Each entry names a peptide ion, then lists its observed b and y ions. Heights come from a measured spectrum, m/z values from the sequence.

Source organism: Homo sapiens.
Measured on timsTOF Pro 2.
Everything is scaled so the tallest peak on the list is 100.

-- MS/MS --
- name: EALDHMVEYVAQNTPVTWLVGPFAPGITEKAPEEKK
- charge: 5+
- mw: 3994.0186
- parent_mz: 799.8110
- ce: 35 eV
|mass/charge|Height|Ion|
|:---|:---|:---|
|275.208|5|y2|
|404.250|5|y3|
|429.198|25|b4|
|463.208|23|b8++|
|533.293|32|y4|
|544.740|100|b9++|
|566.257|40|b5|
|586.830|7|y10++|
|594.274|36|b10++|
|629.792|18|b11++|
|630.346|5|y5|
|663.867|26|y12++|
|697.297|27|b6|
|699.385|38|y13++|
|701.383|24|y6|
|772.920|27|y14++|
|796.366|36|b7|
|801.367|45|b14++|
|821.446|26|y15++|
|849.957|33|y16++|
|899.427|34|b16++|
|899.491|19|y17++|
|925.408|5|b8|
|949.951|22|b17++|
|956.033|14|y18++|
|1042.991|5|b18++|
|1049.073|16|y19++|
|1059.568|5|y9|
|1088.472|27|b9|
|1099.596|7|y20++|
|1172.652|11|y10|
|1187.540|24|b10|
|1197.657|25|y22++|
|1229.674|11|y11|
|1258.577|11|b11|
|1326.726|26|y12|
|1386.636|32|b12|
|1397.763|5|y13|
|1601.726|10|b14|

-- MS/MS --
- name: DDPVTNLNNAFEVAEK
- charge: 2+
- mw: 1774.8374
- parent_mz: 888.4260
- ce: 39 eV
|mass/charge|Height|Ion|
|:---|:---|:---|
|276.155|39|y2|
|328.114|48|b3|
|347.193|100|y3|
|427.182|69|b4|
|446.261|47|y4|
|528.230|59|b5|
|575.304|63|y5|
|642.273|33|b6|
|722.372|40|y6|
|755.357|35|b7|
|793.409|25|y7|
|869.400|7|b8|
|907.452|44|y8|
|983.443|27|b9|
|1021.495|59|y9|
|1134.579|25|y10|
|1248.622|52|y11|
|1349.670|42|y12|
|1429.659|36|b13|
|1500.697|13|b14|

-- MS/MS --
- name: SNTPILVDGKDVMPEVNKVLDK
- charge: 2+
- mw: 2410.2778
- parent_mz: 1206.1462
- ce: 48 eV
|mass/charge|Height|Ion|
|:---|:---|:---|
|1025.563|17|b10|
|1041.594|17|y9|
|1140.589|19|b11|
|1172.634|100|y10|
|1271.703|55|y11|
|1686.873|17|y15|

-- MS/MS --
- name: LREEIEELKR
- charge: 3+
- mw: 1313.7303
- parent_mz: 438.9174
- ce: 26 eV
|mass/charge|Height|Ion|
|:---|:---|:---|
|208.653|24|y3++|
|264.642|38|b4++|
|303.214|48|y2|
|399.235|36|b3|
|416.298|89|y3|
|528.278|100|b4|
|545.341|84|y4|
|641.362|49|b5|
|674.383|91|y5|
|770.404|34|b6|
|899.447|12|b7|

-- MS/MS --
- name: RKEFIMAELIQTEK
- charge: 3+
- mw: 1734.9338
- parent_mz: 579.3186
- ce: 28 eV
|mass/charge|Height|Ion|
|:---|:---|:---|
|337.703|45|b5++|
|377.203|78|y3|
|505.262|84|y4|
|561.314|57|b4|
|618.346|41|y5|
|674.398|27|b5|
|860.472|94|y7|
|931.509|22|y8|
|1062.550|100|y9|